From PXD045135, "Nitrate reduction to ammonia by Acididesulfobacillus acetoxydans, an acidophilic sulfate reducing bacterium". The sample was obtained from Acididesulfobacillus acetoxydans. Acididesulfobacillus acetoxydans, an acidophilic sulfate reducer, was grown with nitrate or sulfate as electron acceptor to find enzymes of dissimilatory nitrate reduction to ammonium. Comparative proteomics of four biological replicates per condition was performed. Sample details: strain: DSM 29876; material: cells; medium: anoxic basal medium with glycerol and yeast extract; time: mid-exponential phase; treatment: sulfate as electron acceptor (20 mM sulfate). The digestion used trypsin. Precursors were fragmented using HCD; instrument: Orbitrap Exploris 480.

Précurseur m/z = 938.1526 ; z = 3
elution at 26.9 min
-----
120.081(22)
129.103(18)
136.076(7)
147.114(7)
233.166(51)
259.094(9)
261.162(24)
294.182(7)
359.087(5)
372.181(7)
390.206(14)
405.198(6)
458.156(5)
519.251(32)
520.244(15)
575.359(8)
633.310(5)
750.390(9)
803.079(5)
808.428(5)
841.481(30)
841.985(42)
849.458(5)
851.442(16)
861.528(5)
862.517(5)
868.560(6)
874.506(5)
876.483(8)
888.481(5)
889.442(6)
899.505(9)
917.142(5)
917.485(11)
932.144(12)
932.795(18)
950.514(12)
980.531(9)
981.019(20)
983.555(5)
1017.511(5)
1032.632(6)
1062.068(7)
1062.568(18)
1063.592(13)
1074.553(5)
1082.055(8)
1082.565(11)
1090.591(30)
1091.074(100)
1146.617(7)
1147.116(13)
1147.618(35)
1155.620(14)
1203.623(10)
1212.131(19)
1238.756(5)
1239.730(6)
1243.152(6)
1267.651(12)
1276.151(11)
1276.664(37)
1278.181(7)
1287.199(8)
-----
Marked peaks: -
Proposed sequence: unidentified
Observed mass: 2811.436 Da